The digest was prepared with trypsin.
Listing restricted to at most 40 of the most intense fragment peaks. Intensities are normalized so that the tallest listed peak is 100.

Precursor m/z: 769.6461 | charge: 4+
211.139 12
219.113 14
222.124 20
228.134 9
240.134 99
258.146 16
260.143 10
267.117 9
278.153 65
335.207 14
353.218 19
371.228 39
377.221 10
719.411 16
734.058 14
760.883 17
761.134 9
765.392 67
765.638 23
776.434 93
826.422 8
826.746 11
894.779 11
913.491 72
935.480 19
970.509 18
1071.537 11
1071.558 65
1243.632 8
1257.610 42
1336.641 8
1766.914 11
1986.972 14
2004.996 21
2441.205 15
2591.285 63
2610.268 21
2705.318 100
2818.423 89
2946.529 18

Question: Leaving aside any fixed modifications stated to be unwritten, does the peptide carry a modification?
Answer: No.

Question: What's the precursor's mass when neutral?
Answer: First m/z − 1.00728, then × 4: 3074.555 Da.

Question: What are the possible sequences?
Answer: EKLNNYDYLRPIIADADTGHGGLTAVMK (confident)

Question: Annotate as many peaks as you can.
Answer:
228.13 → int. LN
240.13 → b2-H2O
258.15 → b2
260.14 → y2-H2O
278.15 → y2
353.22 → b3-H2O
371.23 → b3
377.22 → y3
719.41 → y7
765.39 → p-NH3^4+
765.64 → p-NH3^4+ isotope
776.43 → y8
826.42 → y23^3+
913.49 → y9
970.51 → y10
1071.56 → y11
1257.61 → y13
1766.91 → y18
1986.97 → b17-H2O
2005.00 → b17
2591.29 → y24
2610.27 → b24-H2O
2705.32 → y25
2818.42 → y26
2946.53 → y27

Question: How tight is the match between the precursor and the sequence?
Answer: The calculated value is m/z 769.6447, and the resulting error is +1.9 ppm.

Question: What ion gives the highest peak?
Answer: That's y25 at m/z 2705.318, in other words the last 25 residues (NNYDYLRPIIADADTGHGGLTAVMK), charge 1+.

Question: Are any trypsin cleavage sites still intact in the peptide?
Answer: The enzyme failed to cut after K2, giving a count of 1.